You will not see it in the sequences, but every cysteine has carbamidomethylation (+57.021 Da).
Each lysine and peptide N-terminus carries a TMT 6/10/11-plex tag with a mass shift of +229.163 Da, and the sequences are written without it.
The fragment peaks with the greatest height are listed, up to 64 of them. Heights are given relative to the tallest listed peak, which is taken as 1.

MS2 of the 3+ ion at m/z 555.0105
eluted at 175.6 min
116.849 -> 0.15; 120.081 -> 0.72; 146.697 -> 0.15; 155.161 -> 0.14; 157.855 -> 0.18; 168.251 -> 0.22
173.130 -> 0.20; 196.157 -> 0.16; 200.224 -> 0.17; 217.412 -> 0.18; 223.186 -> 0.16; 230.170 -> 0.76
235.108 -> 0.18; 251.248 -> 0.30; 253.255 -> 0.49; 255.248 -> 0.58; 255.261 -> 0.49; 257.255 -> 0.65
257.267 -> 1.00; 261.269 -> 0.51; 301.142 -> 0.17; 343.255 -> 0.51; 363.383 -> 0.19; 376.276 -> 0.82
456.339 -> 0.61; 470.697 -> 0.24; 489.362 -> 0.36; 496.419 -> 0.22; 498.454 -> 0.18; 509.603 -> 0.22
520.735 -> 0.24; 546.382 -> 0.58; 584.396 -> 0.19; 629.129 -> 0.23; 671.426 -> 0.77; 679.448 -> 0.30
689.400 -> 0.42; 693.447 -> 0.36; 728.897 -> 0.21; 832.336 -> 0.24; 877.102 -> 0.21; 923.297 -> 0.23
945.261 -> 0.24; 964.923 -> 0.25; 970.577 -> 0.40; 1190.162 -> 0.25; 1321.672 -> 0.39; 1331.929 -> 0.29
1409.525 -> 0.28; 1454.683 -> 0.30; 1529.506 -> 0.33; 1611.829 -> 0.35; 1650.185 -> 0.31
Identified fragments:
m/z 376.276: y1 +K
m/z 489.362: y2 +I
m/z 546.382: y3 +G
m/z 693.447: y4 +F
m/z 343.255: b1 +L
m/z 456.339: b2 +I
m/z 584.396: b3 +Q
m/z 671.426: b4 +S
m/z 970.577: b7 +LAD
m/z 120.081: imm. F
m/z 230.170: cleaved tag
Match: LIQSLADFGIK - 99%
Calculated monoisotopic mass: 1662.0122 Da
Precursor mass error: -1.5 ppm
Protein's organism: Mytilus galloprovincialis

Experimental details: The sample was prepared from Mytilus galloprovincialis. Enzyme used for proteolysis: trypsin. Measurements were performed with LTQ Orbitrap Elite as the instrument.